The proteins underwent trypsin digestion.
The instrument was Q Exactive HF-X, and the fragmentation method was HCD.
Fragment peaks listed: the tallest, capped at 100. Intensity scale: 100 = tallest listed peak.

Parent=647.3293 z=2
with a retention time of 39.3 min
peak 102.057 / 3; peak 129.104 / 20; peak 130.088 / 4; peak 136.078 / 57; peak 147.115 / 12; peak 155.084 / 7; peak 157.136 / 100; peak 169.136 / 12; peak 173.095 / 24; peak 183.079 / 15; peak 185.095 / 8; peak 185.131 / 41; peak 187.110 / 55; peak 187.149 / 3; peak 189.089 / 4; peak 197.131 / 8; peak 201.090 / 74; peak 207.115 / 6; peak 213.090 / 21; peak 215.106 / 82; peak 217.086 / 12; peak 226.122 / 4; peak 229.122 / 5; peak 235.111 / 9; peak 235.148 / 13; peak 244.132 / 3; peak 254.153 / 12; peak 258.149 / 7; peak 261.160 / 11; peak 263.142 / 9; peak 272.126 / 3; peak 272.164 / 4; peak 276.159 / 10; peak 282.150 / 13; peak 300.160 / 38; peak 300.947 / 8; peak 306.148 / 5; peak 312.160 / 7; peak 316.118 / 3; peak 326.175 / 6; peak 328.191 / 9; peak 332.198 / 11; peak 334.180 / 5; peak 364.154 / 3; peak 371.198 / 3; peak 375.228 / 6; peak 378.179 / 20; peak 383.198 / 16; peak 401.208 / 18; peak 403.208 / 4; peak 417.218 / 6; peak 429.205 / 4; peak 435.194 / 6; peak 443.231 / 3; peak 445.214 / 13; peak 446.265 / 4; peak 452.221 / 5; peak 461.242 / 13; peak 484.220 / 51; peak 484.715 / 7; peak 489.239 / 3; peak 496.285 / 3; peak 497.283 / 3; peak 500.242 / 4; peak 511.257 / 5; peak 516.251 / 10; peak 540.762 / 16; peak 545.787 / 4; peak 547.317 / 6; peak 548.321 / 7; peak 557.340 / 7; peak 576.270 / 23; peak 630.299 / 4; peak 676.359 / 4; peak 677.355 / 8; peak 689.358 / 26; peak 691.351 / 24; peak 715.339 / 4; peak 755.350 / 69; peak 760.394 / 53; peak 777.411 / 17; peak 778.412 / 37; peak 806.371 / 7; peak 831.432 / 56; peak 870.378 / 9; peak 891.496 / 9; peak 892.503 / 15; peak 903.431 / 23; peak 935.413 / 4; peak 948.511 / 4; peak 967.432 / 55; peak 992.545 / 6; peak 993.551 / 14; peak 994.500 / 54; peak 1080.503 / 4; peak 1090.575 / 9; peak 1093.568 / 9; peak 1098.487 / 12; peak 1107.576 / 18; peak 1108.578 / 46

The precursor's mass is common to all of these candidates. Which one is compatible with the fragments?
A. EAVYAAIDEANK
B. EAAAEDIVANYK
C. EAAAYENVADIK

A, namely EAVYAAIDEANK.

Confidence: 99%
Ion assignments: y1 = 147.12 | y2 = 261.16 | y3 = 332.20 | y4 = 461.24 | y5 = 576.27 | y6 = 689.36 | y7 = 760.39 | y8 = 831.43 | y9 = 994.50 | y10 = 1093.57 | b2 = 201.09 | b3 = 300.16 | y1-H2O = 129.10 | y1-NH3 = 130.09 | y2-NH3 = 244.13 | y4-H2O = 443.23 | y9-NH3++ = 489.24 | b2-H2O = 183.08 | b3-H2O = 282.15 | b4-H2O = 445.21 | b5-H2O = 516.25 | a1 = 102.06 | a2 = 173.10 | a3 = 272.16 | internal-YAA = 306.15 | internal-DEA = 316.12 | internal-AVY = 334.18 | internal-AAID = 371.20 | internal-AIDE = 429.21 | immonium Y = 136.08
Likely co-fragmented peptide: AIDTITETAVEK/2 at m/z 645.85, with b2 = 185.13 | y2 = 276.16 | y3 = 375.23 | b4 = 401.21 | y4 = 446.27 | y5 = 547.32 | y6 = 676.36 | y7 = 777.41